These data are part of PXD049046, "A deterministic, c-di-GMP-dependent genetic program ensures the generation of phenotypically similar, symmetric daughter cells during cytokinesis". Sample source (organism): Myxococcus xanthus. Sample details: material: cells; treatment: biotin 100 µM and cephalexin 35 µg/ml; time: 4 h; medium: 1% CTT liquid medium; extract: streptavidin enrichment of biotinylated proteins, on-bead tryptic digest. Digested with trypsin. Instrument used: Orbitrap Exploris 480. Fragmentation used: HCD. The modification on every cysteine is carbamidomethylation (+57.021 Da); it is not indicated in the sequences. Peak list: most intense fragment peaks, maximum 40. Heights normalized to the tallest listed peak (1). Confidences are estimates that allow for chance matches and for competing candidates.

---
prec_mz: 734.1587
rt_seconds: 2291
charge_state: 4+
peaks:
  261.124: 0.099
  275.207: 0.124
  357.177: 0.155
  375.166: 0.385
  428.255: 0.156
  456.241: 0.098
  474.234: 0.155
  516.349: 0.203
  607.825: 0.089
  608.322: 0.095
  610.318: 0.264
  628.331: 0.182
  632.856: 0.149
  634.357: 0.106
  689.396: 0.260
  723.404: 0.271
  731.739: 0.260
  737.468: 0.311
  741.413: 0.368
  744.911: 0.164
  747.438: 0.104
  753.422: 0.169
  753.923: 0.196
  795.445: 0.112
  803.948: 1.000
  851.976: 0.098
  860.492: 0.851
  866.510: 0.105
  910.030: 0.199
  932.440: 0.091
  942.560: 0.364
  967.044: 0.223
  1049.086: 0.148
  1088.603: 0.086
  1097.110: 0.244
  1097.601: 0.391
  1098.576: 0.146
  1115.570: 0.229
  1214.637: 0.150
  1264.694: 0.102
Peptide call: LGADVATLPYNVITQLANHPLTDAGIKK
Conf.: 99%
Competing matches: none found
Mods: none
Formula: C132H217N35O40
Calculated monoisotopic mass: 2932.6022 Da
Precursor error: +1.2 ppm
Backbone bonds with an ion: 14 of 27
Protein: Probable transaldolase (tal, Q1CZW4)
Protein's organism: Myxococcus xanthus
Stretches of unproven order: L1-D4, A6-T7, P9-Y10, A17-H19, P20-D23, A24-I26
Explained peaks: 803.948 is y15++, 860.492 is y16++, 375.166 is internal-PYN, 741.413 is b8+, 942.560 is y9+, 723.404 is b8-H2O+, 610.318 is b7-H2O+, 731.739 is y20+++, 689.396 is y13++, 1097.110 is y20++, 1115.570 is b11+, 967.044 is y18++, 516.349 is y5+, 910.030 is y17++, 753.923 is y14++ isotope, 628.331 is b7+, 753.422 is y14++, 744.911 is y14-NH3++, 357.177 is b4+, 474.234 is internal-PYNV, 1214.637 is b12+, 632.856 is y12++, 275.207 is y2+, 1264.694 is y12+, 261.124 is internal-PY, 851.976 is y16-NH3++, 456.241 is b5+